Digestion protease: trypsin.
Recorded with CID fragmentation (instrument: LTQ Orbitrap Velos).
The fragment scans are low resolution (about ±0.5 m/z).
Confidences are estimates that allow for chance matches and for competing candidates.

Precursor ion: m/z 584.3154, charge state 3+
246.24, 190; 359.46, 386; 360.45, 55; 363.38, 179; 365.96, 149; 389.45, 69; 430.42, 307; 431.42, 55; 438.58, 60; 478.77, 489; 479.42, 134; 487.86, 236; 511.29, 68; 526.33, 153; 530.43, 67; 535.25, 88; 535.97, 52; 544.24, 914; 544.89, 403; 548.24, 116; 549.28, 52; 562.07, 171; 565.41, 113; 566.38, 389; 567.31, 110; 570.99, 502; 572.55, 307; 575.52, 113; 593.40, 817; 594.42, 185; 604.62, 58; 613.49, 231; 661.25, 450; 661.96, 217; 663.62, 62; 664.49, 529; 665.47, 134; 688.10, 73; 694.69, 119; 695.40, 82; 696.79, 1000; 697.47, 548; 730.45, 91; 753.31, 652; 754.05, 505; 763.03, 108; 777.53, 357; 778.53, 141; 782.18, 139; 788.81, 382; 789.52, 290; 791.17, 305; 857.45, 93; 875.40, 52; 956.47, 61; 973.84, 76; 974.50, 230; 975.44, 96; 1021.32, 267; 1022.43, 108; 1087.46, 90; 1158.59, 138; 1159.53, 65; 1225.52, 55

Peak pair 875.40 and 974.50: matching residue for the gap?
The difference is 99.10, which corresponds to valine (V), residue mass 99.07.

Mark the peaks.
246.24 -> y2, 359.46 -> y3, 360.45 -> y3 M+1, 389.45 -> y7++, 430.42 -> y4, 431.42 -> y4 M+1, 438.58 -> b10++, 478.77 -> b11-H2O++, 487.86 -> b11++, 544.24 -> b12++, 570.99 -> b13-H2O++, 575.52 -> y11++, 593.40 -> y5, 594.42 -> y5 M+1, 661.25 -> b14++, 664.49 -> y6, 665.47 -> y6 M+1, 688.10 -> b15-H2O++, 696.79 -> b15++, 753.31 -> b16++, 777.53 -> y7, 778.53 -> y7 M+1, 782.18 -> y16-H2O++, 788.81 -> b17++, 791.17 -> y16++, 857.45 -> b10-H2O, 875.40 -> b10, 956.47 -> b11-H2O, 974.50 -> b11, 975.44 -> b11 M+1, 1158.59 -> b13, 1159.53 -> b13 M+1

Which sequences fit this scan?
VAGDGTTTATVLAYAIAR [99%]

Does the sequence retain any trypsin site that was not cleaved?
Count: 0.

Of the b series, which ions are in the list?
b10, b11, b12, b13, b14, b15, b16 and b17.

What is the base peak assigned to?
Ion b15++ is the peak at m/z 696.79: the first 15 residues (VAGDGTTTATVLAYA), charge 2+.